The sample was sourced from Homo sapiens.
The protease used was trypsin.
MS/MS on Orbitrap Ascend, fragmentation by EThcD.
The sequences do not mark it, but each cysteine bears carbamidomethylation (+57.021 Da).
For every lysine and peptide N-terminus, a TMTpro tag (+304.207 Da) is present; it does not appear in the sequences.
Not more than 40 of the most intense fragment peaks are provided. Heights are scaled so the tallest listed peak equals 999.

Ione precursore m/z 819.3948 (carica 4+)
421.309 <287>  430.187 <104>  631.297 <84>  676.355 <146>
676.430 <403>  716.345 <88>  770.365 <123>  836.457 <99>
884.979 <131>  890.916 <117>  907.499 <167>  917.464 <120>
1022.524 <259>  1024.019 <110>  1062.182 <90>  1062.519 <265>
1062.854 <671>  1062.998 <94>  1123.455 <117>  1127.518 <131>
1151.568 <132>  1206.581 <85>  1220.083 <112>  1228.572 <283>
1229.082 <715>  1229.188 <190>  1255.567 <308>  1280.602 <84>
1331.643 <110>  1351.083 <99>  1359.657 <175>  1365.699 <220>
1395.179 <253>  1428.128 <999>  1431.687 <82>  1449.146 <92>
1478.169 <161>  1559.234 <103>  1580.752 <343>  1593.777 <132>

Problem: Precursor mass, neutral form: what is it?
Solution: Computed: 3273.550 Da. Method: (m/z − 1.00728) × 4.

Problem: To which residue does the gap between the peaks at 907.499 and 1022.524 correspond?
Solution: Between the peaks lies a gap of 115.025, matching aspartate (D), for which the residue mass is 115.027.

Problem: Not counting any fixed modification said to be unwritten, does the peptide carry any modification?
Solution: No, there is none to report.

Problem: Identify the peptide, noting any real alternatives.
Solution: VGPTCADEKSPCQPNPCHGAAPCR - very strong, 99%

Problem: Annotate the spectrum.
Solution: 421.309 c1, 631.297 y6, 676.430 c4, 836.457 c5, 907.499 c6, 1022.524 c7, 1062.998 z16++, 1123.455 z10, 1127.518 z17++, 1151.568 c8, 1228.572 y19++, 1229.082 y19++ M+1, 1351.083 z21++, 1359.657 c19++, 1395.179 c20++, 1428.128 z23++, 1559.234 c23++

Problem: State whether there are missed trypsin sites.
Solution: The missed-cleavage count is 1, with no cut after K9.